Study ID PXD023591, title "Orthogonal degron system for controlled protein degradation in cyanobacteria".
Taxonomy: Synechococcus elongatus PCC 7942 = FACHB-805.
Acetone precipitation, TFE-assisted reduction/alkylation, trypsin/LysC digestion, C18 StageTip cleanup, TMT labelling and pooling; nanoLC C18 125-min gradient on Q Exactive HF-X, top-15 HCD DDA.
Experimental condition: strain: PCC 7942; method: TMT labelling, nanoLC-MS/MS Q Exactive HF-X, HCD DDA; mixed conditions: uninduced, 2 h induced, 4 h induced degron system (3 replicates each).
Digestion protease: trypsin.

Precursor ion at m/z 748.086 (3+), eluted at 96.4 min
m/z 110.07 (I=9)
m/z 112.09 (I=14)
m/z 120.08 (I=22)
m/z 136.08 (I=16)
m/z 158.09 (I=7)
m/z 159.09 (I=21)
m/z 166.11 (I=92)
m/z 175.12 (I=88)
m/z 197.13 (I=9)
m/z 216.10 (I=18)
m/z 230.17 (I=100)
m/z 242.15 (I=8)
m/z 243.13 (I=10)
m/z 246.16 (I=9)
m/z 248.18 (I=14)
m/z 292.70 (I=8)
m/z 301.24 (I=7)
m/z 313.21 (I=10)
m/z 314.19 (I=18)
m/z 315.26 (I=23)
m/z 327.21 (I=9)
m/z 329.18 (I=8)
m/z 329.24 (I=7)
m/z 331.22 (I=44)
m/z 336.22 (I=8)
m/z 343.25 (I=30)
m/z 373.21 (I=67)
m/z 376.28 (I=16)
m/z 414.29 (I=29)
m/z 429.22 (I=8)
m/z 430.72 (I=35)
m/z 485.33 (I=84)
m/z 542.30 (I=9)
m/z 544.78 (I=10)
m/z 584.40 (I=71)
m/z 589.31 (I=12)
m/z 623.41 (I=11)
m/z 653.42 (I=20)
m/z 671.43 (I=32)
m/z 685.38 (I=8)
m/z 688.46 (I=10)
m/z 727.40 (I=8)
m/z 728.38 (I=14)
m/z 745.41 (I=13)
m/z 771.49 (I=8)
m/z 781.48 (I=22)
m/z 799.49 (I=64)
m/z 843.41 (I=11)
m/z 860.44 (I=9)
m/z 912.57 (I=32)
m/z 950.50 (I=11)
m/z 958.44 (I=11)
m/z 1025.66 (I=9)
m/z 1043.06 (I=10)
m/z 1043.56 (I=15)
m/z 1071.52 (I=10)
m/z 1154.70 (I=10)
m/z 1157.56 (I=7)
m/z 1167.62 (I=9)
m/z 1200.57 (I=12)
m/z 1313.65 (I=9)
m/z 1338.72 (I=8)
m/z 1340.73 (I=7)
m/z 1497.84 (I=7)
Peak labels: y1 175.12; y2 331.22; y2(2+) 166.11; y5 745.41; y5(2+) 373.21; y6 860.44; y6(2+) 430.72; y8(2+) 544.78; y16(2+) 950.50; b1 343.25; b2 414.29; b3 485.33; b4 584.40; b5 671.43; b6 799.49; b7 912.57; b8 1025.66; b9 1154.70; b12 1497.84; y1-NH3 158.09; y2-H2O 313.21; y2-NH3 314.19; y3-NH3 429.22; y4-NH3 542.30; y5-H2O 727.40; y5-NH3 728.38; y6-NH3 843.41; y7-NH3 958.44; y8-NH3 1071.52; y9-NH3 1200.57; y10-NH3 1313.65; b5-H2O 653.42; b6-H2O 781.48; a1 315.26; a6 771.49; internal-SQ 216.10; internal-QL 242.15; internal-LE 243.13; internal-SQL 329.18; imm. R-NH3 112.09; imm. W 159.09; whole tag 230.17
Matches:
- (+229.16)-IAAVSQLLELDDWLDRR: 0.99
Modified residues: a TMT 6/10/11-plex tag on the N-terminus
Theoretical neutral mass: 2241.2320 Da
Intensity explained: 83%
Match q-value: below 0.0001
From protein: ATPase (Synpcc7942_2148, Q31L91)
Protein positions: 116-132
Species: Synechococcus elongatus
Order not shown by the fragments: L10-D11, W13-D15